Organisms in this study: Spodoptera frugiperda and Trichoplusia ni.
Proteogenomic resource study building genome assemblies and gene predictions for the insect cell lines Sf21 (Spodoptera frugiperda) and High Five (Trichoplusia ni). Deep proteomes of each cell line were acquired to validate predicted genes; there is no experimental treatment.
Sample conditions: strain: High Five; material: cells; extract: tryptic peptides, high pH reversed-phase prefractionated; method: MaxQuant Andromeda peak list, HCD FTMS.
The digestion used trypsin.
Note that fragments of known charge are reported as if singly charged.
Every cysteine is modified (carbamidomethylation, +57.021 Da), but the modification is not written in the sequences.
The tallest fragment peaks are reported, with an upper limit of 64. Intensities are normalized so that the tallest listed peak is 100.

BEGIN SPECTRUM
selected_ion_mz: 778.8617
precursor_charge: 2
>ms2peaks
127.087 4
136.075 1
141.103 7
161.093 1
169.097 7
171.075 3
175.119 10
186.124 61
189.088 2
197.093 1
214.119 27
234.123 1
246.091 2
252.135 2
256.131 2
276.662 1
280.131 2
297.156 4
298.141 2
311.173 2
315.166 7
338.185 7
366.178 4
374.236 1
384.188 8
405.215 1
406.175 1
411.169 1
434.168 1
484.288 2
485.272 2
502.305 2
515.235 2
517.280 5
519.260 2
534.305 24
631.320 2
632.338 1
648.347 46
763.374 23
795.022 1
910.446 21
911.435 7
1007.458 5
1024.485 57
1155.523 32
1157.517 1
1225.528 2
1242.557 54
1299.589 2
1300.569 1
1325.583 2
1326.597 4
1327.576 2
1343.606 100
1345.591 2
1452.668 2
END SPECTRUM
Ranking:
1. NVTSMNFDNPVYR - near certain, 99%
Modifications: none | Molecular formula: C67H101N19O22S | Mass error: -0.1 ppm | Intensity explained: 88% | Stretches of unproven order: N1-V2, P10-V11
Peak assignments:
y1	175.12
y2	338.19
y4	534.31
y5	648.35
y6	763.37
y7	910.45
y8	1024.49
y9	1155.52
y10	1242.56
y11	1343.61
b2	214.12
b3	315.17
y4-17	517.28
y5-17	631.32
y8-17	1007.46
y10-17	1225.53
b2-17	197.09
b3-18	297.16
b3-17	298.14
b4-18	384.19
a2	186.12
internal TS-28	161.09
internal TS-18	171.08
internal TS	189.09
internal MN	246.09
internal NPV	311.17
internal TSMN	434.17
Imm-Y	136.08